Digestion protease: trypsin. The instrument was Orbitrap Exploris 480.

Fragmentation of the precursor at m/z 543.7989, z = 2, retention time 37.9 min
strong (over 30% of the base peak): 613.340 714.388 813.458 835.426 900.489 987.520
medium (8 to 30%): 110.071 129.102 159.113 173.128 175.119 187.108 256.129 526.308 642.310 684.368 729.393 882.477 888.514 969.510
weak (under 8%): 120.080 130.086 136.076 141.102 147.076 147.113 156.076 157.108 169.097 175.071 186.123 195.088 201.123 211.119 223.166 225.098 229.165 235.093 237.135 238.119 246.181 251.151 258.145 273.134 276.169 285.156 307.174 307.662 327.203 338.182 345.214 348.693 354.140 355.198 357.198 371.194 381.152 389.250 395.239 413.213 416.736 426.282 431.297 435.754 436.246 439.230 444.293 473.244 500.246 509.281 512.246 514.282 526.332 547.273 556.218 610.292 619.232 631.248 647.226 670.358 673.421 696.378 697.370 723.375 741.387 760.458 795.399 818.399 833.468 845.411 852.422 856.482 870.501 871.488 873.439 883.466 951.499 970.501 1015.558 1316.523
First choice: VSSVTSHLTR
ID confidence: 99%
Lower-ranked matches: -
Modified residues: none
Calculated monoisotopic mass: 1085.5829 Da
Mass error: +0.3 ppm
Explained intensity: 59%
Cleavages seen: 9 of 9
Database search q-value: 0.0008
Stretches of unproven order: none
Peak identities: y1 (175.119); y2 (276.169); y3 (389.250); y4 (526.308); y5 (613.340); y5 2+ (307.174); y6 (714.388); y7 (813.458); y8 (900.489); y9 (987.520); b2 (187.108); y1-H2O (157.108); y4-NH3 (509.281); y6-H2O (696.378); y6-H2O 2+ (348.693); y8-H2O (882.477); y8-NH3 (883.466); y9-H2O (969.510); y9-NH3 (970.501); b2-H2O (169.097); b3-H2O (256.129); b4-H2O (355.198); a2 (159.113); int SS-CO (147.076); int VT-CO (173.128); int SS (175.071); int VT (201.123); int SH (225.098); int HL (251.151); int SHL (338.182); int TSHL (439.230); Imm-H (110.071)